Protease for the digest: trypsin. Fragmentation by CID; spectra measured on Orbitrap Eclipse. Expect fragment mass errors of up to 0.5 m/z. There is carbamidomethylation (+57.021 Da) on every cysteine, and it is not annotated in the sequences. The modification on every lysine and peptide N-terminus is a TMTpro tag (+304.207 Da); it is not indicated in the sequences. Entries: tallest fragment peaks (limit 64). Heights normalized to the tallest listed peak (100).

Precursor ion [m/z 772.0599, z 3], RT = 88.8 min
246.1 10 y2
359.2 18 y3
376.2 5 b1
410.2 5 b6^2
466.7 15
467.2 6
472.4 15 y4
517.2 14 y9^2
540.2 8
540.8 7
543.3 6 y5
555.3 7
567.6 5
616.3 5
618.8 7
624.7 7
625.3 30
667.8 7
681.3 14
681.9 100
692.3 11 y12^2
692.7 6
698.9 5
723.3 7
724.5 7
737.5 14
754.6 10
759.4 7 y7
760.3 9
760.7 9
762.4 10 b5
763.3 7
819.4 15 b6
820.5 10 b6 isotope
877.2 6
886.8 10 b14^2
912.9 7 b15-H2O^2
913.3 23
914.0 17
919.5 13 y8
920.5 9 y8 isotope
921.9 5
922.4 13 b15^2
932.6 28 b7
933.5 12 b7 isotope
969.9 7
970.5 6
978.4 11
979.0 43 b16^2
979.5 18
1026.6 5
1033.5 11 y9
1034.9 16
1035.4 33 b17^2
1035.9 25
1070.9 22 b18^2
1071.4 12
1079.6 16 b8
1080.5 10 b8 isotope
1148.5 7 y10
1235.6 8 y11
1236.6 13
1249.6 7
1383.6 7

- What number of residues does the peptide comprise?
  Its length is 19 residues.

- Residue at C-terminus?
  R, arginine.

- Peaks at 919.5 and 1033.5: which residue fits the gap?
  Subtraction gives 114.0, which matches the residue mass of asparagine (N) (114.0).

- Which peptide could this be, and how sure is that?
  ATGIDGLFSDNCDTALLAR 99%